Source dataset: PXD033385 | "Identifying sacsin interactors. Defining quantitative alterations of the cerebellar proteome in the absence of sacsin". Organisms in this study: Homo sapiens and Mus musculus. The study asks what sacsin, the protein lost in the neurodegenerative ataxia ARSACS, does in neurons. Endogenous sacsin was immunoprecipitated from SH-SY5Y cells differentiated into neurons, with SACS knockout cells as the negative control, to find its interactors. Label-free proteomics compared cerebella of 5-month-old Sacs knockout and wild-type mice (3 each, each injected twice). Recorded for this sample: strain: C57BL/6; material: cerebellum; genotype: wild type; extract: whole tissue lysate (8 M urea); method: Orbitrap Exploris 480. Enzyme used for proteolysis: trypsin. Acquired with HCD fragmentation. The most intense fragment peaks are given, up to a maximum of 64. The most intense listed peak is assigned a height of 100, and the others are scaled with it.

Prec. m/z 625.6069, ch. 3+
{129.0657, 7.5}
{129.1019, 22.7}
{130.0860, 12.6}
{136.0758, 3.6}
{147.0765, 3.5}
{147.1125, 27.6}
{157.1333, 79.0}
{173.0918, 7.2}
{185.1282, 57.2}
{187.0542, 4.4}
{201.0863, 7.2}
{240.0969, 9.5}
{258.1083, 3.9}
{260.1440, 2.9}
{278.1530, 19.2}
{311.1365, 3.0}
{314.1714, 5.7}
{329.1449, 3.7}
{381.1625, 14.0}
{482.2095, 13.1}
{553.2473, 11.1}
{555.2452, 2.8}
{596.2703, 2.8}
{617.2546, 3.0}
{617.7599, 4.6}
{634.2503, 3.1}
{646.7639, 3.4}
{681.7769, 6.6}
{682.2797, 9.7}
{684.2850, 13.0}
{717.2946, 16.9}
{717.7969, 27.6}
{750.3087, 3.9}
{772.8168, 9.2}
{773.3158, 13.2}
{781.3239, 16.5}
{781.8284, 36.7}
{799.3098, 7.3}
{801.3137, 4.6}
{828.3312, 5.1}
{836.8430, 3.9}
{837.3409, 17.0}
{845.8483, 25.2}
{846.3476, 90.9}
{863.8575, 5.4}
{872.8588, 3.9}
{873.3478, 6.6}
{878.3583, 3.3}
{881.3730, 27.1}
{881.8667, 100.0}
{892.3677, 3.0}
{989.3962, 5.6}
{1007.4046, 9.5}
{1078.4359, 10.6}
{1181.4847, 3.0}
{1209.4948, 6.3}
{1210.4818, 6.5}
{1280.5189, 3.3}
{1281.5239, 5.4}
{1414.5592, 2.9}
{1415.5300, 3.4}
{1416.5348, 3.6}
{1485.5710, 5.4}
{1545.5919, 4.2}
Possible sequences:
1) LAEQAERYDDMATCMK (very strong)
Modified residues: none | Chemical formula: C76H123N21O28S3 | Precursor error: -1.1 ppm | Explained intensity: 59% | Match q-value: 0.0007 | Order not fixed by the main ion series: R7-D9
Peak labels: 129.1019 = y1-H2O, 130.0860 = y1-NH3, 136.0758 = Imm-Y, 147.1125 = y1, 157.1333 = a2, 173.0918 = int AT, 185.1282 = b2, 201.0863 = int AE, 240.0969 = int EQ-H2O, 258.1083 = int EQ, 260.1440 = y2-H2O, 278.1530 = y2, 311.1365 = int AEQ-H2O, 314.1714 = b3, 329.1449 = int AEQ, 381.1625 = y3, 482.2095 = y4, 553.2473 = y5, 596.2703 = b10(2+), 617.2546 = y10(2+), 681.7769 = y11(2+), 682.2797 = y11(2+) 13C, 684.2850 = y6, 717.2946 = y12(2+), 717.7969 = y12(2+) 13C, 772.8168 = y13-NH3(2+), 773.3158 = y13-NH3(2+) 13C, 781.3239 = y13(2+), 799.3098 = y7, 836.8430 = y14-H2O(2+), 837.3409 = y14-NH3(2+), 845.8483 = y14(2+), 872.8588 = y15-NH3(2+), 881.3730 = y15(2+)